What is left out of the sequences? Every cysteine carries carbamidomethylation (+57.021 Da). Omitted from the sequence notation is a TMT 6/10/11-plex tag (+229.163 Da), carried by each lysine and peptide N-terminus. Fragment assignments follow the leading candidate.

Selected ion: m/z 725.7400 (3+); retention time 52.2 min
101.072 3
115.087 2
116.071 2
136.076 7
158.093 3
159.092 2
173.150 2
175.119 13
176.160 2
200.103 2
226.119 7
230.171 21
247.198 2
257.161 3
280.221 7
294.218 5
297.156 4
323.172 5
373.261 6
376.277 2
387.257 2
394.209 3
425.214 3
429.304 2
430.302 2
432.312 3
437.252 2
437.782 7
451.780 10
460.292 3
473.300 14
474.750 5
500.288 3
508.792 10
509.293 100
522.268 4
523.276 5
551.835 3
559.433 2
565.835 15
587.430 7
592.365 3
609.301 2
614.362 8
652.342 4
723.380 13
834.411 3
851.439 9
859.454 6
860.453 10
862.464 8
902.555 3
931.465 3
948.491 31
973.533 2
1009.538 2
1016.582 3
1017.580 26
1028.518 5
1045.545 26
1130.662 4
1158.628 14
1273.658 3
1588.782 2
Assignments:
b4(2+): 509.293
y8: 948.491
y9: 1045.545
b4: 1017.580
tag ion: 230.171
b5(2+): 565.835
y10: 1158.628
y6: 723.380
y1: 175.119
b3(2+): 451.780
y7: 851.439
b6(2+): 614.362
b1: 587.430
int. PQ: 226.119
imm(Y): 136.076
b1(2+): 294.218
y8(2+): 474.750
y9-17: 1028.518
int. PPQ: 323.172
y9(2+): 523.276
y5: 652.342
int. PPQAQ: 522.268
int. PQA: 297.156
b5: 1130.662
int. PQAQ: 425.214
y7-17: 834.411
y2-17: 257.161
imm(Q): 101.072
int. PPQA: 394.209
y1-17: 158.093
y8-17: 931.465
y11: 1273.658
b4-18(2+): 500.288
b3: 902.555
int. PPQAQS: 609.301
b2(2+): 387.257
y3: 437.252
int. QA: 200.103
y13: 1588.782
imm(W): 159.092
a1: 559.433
Ranked matches:
1) KWEDLPPQAQSYVR (very strong)
Mods: only the fixed ones | Formula: C94[13C]8H157N23[15N]2O27 | Monoisotopic mass: 2174.1890 Da | Error: +4.2 ppm | Share of listed intensity explained: 79% | Backbone bonds with an ion: 11 of 13 | Protein: Adenylosuccinate synthetase isozyme 1 (Adss1, P28650) | Location: 418-431 | Organism: Mus musculus | Precursor neutral mass: 2174.198 Da | Residues whose order the peaks leave open: Q10-S11, Y12-V13

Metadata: Species of origin: Mus musculus. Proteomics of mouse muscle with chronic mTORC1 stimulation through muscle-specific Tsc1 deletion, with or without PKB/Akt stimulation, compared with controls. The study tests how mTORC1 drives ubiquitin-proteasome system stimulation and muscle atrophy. Sample conditions: material: skeletal muscle. The sample was digested using trypsin. Spectrometer: Q Exactive HF.